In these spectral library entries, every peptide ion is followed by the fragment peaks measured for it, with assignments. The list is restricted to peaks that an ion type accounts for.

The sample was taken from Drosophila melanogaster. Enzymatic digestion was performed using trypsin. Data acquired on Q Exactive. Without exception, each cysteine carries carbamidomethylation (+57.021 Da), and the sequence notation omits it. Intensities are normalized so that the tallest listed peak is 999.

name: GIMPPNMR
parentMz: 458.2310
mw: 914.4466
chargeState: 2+
'104.053' '999' <imm(M)> | '614.307' '993' <y5+> | '307.657' '760' <y5++> | '143.118' '595' <a2+> | '517.255' '556' <y4+> | '86.097' '535' <imm(L/I)>
'70.066' '523' <imm(P)> | '171.113' '312' <b2+> | '745.348' '231' <y6+> | '175.119' '109' <y1+> | '259.132' '86' <y4++> | '597.285' '80' <y5-NH3+>
'87.056' '66' <imm(N)>
Assignment confidence: good

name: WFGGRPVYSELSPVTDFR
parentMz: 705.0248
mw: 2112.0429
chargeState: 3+
'734.382' '999' <y6+> | '322.187' '986' <y2+> | '890.453' '818' <y16++> | '159.092' '814' <imm(W)> | '821.413' '545' <y7+> | '963.990' '408' <y17++>
'1179.558' '407' <b10+> | '367.695' '369' <y6++> | '306.161' '329' <a2+> | '175.119' '232' <y1+> | '538.263' '198' <y4+> | '637.328' '154' <y5+>
'934.500' '142' <y8+> | '935.483' '96' <a8+> | '158.093' '92' <y1-NH3+> | '1032.498' '87' <b9-H2O+> | '1162.534' '85' <b10-NH3+> | '963.478' '82' <b8+>
'413.204' '81' <int(PVTD)>
Assignment confidence: firm

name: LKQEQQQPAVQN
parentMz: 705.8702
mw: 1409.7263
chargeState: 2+
'243.108' '999' <y2-H2O+> | '244.092' '647' <y2-NH3+> | '261.118' '593' <y2+> | '883.458' '522' <b7+> | '528.275' '511' <y5+> | '1150.608' '360' <b10+>
'101.071' '348' <imm(Q)> | '1051.545' '284' <b9+> | '511.250' '264' <y5-NH3+> | '228.134' '250' <int(VQ)> | '268.165' '226' <int(PAV)> | '396.224' '213' <int(QPAV)>
'866.430' '205' <b7-NH3+> | '442.236' '189' <b7++> | '360.186' '181' <y3+> | '133.060' '179' <y1+> | '755.393' '150' <b6+> | '738.366' '148' <b6-NH3+>
'169.096' '138' <int(PA)> | '141.102' '123' <int(PA-CO)> | '257.125' '123' <int(QQ)> | '258.109' '119' <int(QE)> | '610.316' '113' <b5-NH3+> | '627.344' '105' <b5+>
Assignment confidence: firm